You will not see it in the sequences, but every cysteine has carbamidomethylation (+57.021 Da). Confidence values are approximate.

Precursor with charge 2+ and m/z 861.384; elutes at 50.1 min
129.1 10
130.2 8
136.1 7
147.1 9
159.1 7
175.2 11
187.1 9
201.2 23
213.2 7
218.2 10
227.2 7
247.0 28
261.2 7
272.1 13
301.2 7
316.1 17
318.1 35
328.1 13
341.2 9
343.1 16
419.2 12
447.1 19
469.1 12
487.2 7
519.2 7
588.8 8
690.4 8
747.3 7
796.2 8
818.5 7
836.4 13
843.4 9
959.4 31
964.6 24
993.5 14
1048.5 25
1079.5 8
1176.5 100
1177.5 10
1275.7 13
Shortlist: no confident match
Measured neutral mass: 1720.753 Da

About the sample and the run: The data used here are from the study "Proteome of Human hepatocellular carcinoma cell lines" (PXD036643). The sample was prepared from Homo sapiens. enzyme=trypsin. Instrument: Q Exactive HF; fragmentation: HCD. Fragment m/z values are accurate only to about 0.5.